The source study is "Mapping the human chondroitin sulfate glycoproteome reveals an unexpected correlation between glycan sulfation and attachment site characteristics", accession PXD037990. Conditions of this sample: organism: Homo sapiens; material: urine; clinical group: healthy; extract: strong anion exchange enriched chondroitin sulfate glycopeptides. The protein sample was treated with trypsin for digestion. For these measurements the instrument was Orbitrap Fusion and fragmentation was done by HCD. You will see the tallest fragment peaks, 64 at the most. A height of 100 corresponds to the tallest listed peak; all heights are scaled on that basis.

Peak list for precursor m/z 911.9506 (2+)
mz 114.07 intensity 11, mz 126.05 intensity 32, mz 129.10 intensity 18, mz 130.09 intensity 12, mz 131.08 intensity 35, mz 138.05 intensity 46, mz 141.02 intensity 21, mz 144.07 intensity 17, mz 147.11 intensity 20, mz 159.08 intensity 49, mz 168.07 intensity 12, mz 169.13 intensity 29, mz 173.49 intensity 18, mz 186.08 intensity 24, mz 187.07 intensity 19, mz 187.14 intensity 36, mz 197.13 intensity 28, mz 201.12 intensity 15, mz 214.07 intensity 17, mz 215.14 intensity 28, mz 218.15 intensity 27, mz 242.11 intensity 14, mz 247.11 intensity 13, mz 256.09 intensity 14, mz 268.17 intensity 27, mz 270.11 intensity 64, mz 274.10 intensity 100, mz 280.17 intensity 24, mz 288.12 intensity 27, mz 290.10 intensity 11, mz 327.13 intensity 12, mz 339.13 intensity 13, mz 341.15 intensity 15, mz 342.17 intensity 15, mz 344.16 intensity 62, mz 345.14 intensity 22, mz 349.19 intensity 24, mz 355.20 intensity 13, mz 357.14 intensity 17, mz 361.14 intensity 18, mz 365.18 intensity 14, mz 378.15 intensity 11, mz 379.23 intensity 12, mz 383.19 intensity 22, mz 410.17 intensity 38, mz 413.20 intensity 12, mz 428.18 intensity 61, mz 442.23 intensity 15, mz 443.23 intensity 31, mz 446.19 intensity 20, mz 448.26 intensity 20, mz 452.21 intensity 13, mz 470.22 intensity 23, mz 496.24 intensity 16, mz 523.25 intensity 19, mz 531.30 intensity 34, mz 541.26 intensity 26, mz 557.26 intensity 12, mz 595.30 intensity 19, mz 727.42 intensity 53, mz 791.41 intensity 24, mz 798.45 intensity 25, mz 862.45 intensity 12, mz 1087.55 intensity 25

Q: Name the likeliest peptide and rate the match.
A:
1) SADATLLSSDAPVM[+15.9949]VMAK (0.98)

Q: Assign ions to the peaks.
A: 129.10 y1-H2O; 130.09 y1-NH3; 131.08 a2; 147.11 y1; 159.08 b2; 201.12 y2-NH3; 218.15 y2; 256.09 b3-H2O; 268.17 APV internal; 270.11 DAT-H2O internal; 274.10 b3; 288.12 DAT internal; 290.10 SSD internal; 327.13 b4-H2O; 344.16 PVM[+15.9949] internal; 345.14 b4; 349.19 y3; 361.14 SSDA internal; 378.15 M[+15.9949]VM internal; 383.19 DAPV internal; 428.18 b5-H2O; 443.23 PVM[+15.9949]V internal; 446.19 b5; 448.26 y4; 531.30 y5-CH4SO; 541.26 b6-H2O; 595.30 y5; 727.42 y7-CH4SO; 791.41 y7; 798.45 y8-CH4SO; 862.45 y8; 1087.55 y11-CH4SO

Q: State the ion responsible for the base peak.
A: Ion b3 is the peak at m/z 274.10: the first 3 residues (SAD), charge 1+.

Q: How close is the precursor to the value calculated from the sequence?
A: Using the theoretical m/z of 911.9499, one obtains an error of +0.8 ppm.

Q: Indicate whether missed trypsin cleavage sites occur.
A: There are none.

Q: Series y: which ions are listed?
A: y1, y2, y3, y4, y5, y7 and y8.